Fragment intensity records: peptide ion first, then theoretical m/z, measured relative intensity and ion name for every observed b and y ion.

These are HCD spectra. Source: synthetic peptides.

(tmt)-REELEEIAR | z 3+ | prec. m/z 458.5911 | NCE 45
175.119 999 y1
193.639 280 b1 2+
246.156 280 y2
258.161 140 b2 2+
322.682 509 b3 2+
359.240 280 y3
379.224 110 b4 2+
386.271 40 b1
443.745 400 b5 2+
488.283 240 y4
508.267 210 b6 2+
515.314 30 b2
564.809 20 b7 2+
600.327 90 b8 2+
617.325 200 y5
644.357 60 b3
730.409 80 y6
859.452 50 y7
886.483 90 b5
1015.526 60 b6

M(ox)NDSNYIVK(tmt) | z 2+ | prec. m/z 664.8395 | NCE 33
262.086 230 b2
376.276 849 y1
377.113 160 b3
464.145 80 b4
475.344 999 y2
578.188 70 b5
588.428 619 y3
741.251 110 b6
751.492 310 y4
865.534 170 y5
952.567 180 y6
1067.593 90 y7

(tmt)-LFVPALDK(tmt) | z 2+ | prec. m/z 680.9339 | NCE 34
343.254 380 b1
376.276 629 y1
386.742 40 y5 2+
490.323 689 b2
589.391 619 b3
604.387 70 y3
675.424 30 y4
772.477 999 y5
870.565 30 b6
871.545 140 y6
985.592 90 b7
1018.613 220 y7

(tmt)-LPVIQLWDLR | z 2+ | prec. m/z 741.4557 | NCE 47
175.119 480 y1
288.203 999 y2
343.254 330 b1
403.230 20 y3
440.307 50 b2
539.375 120 b3
589.309 10 y4
652.460 50 b4
702.393 10 y5
780.518 40 b5
830.452 10 y6
943.536 20 y7
1139.657 40 y9

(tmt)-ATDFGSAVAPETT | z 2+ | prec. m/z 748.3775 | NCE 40
120.066 140 y1
221.113 220 y2
301.207 230 b1
350.156 30 y3
402.255 130 b2
447.209 240 y4
517.282 919 b3
664.350 200 b4
721.372 290 b5
808.404 779 b6
879.441 999 b7
978.509 350 b8
1049.547 110 b9

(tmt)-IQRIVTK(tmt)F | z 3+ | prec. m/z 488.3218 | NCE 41
166.086 99 y1
314.211 395 b3 2+
343.254 626 b1
471.313 472 b2
523.344 439 y2
560.856 154 y7 2+
624.392 922 y3
627.414 55 b3
723.460 999 y4
740.498 66 b4
836.544 241 y5
839.566 55 b5
940.614 154 b6

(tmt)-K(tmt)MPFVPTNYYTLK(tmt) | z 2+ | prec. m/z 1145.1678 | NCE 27
376.276 569 y1
489.360 170 y2
587.428 679 b1
590.407 240 y3
718.469 939 b2
753.471 140 y4
768.936 80 b9 2+
850.468 80 b10 2+
900.992 80 b11 2+
916.534 80 y5
957.534 120 b12 2+
962.590 240 b4
1030.577 70 y6
1061.658 909 b5
1131.625 110 y7
1228.677 999 y8
1327.746 140 y9
1373.802 90 b8
1571.867 430 y11

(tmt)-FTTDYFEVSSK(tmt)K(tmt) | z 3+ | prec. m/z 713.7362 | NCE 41
367.270 70 y2 2+
376.276 330 y1
377.239 320 b1
410.786 60 y3 2+
454.302 110 y4 2+
478.286 170 b2
503.837 90 y5 2+
568.358 80 y6 2+
641.892 80 y7 2+
694.361 999 b4
723.424 120 y8 2+
733.534 70 y2
820.566 120 y3
857.424 340 b5
882.466 80 b11 2+
907.598 330 y4
1004.493 200 b6
1006.666 190 y5
1133.535 240 b7
1135.709 140 y6
1232.604 100 b8
1282.777 120 y7

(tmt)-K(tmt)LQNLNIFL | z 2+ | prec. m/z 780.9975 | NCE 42
279.170 80 y2
471.810 859 b4 2+
528.352 420 b5 2+
585.374 999 b6 2+
587.428 130 b1
641.916 40 b7 2+
700.512 50 b2
828.571 50 b3
942.614 100 b4
1055.698 30 b5
1169.741 80 b6

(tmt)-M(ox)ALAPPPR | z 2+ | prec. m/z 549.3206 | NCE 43
175.119 999 y1
272.172 120 y2
369.224 200 y3
377.206 110 b1
448.243 200 b2
466.277 839 y4
537.314 260 y5
561.327 220 b3
632.364 470 b4
650.398 220 y6
721.436 549 y7

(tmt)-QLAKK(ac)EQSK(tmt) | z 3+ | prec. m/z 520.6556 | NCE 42
376.276 609 y1
463.308 999 y2
591.366 599 y3
670.445 849 b4
720.409 260 y4
890.514 100 y5